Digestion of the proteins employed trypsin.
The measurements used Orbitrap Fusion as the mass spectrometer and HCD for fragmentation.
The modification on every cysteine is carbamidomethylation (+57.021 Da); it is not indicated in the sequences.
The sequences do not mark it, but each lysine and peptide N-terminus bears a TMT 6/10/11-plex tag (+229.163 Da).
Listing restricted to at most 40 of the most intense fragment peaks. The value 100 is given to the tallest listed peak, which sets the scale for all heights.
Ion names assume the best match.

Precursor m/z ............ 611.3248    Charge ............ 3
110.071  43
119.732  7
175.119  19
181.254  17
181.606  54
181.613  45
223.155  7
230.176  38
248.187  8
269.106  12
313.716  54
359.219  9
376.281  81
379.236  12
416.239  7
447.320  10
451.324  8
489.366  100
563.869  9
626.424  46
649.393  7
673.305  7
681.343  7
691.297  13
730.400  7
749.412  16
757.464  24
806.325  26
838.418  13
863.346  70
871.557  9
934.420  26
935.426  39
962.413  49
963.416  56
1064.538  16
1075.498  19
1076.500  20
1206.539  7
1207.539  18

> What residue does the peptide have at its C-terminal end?
Lysine, symbol K.

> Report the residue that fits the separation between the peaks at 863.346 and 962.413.
The gap equals 99.067 and corresponds to valine (V), which has a residue mass of 99.068.

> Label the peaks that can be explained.
376.281 y1, 489.366 y2, 626.424 y3, 313.716 y3 2+, 757.464 y4, 379.236 y4 2+, 359.219 b1, 416.239 b2, 691.297 b4, 806.325 b5, 863.346 b6, 962.413 b7, 1075.498 b8, 1206.539 b9, 934.420 a7, 269.106 int. MH, 110.071 imm. H, 963.416 b7 iso1, 1076.500 b8 iso1

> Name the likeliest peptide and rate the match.
  EGCDDGVIMHLK (confidence 99%)

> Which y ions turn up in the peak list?
y1, y2, y3 and y4.